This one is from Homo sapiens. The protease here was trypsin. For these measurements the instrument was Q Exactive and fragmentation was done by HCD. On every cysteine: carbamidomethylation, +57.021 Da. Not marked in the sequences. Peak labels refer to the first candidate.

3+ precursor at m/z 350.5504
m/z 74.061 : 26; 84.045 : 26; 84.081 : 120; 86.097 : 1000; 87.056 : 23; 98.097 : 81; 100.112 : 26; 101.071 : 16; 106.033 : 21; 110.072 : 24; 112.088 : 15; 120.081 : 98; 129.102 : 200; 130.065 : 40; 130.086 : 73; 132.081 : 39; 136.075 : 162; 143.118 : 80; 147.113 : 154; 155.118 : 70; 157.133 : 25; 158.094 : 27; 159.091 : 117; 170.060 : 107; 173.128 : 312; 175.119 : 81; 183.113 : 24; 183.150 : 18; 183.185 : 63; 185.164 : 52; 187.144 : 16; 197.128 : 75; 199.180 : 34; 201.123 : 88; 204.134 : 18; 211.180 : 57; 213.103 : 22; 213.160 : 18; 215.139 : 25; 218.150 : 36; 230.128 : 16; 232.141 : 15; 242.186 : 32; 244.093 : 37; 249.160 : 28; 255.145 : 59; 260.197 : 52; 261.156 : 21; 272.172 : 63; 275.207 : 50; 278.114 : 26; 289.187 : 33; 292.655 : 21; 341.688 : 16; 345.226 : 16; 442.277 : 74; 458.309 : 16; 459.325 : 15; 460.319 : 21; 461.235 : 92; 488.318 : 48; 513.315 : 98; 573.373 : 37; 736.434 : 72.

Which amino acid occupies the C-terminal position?
Residue: lysine (K).

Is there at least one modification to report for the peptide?
Negative.

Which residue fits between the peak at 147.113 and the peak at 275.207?
Difference 128.094, in line with lysine (K) (residue mass 128.095).

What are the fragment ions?
74.06 is y1^2, 84.08 is imm. K-NH3, 86.10 is imm. L/I, 87.06 is imm. N, 129.10 is y1-H2O, 130.09 is y1-NH3, 136.08 is imm. Y, 147.11 is y1, 173.13 is a2, 183.11 is b2-H2O, 201.12 is b2, 242.19 is internal LK, 275.21 is y2, 278.11 is internal YN, 459.33 is y4, 573.37 is y5, 736.43 is y6

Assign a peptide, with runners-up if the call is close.
LSIYNALKK, 0.99

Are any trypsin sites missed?
1; cleavage was missed after K8.

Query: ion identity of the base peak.
The annotation at m/z 86.097 is imm. L/I, which stands for the immonium ion of leucine or isoleucine.

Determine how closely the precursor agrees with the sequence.
From the calculated m/z, 350.5500, an error of +1.2 ppm follows.

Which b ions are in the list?
b2.